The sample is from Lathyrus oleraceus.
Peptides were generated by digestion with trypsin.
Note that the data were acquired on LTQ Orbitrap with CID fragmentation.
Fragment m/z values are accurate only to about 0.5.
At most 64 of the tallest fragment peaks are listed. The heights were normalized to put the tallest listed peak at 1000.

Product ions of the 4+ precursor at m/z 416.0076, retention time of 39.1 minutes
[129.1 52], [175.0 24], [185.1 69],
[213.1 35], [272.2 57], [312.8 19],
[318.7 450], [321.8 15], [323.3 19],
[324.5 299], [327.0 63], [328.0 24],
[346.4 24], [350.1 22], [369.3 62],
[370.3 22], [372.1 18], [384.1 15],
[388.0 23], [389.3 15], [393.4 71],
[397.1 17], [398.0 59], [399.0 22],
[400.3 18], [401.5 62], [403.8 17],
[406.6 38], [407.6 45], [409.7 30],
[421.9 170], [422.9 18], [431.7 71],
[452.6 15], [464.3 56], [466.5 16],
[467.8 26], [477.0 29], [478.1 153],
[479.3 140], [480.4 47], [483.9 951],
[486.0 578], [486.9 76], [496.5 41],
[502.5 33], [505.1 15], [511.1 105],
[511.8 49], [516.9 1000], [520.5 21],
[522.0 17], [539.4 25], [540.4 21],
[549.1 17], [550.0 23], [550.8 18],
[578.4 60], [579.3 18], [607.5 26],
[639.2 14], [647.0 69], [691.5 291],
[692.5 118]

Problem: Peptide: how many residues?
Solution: It has 15 residues.

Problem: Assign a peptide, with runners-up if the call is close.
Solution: {"IVRPPKKGSAAQRPR": "high"}

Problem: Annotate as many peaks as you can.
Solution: y1+ (175.0); y2+ (272.2); y8++ (421.9); y9++ (486.0); y9+++ (324.5); y10++ (550.0); y12++ (647.0); y13+++ (483.9); y14+++ (516.9); b2+ (213.1); b3+ (369.3); b6+ (691.5); y14-H2O+++ or y14-NH3+++ (511.1); b3+ iso1 (370.3); b6+ iso1 (692.5)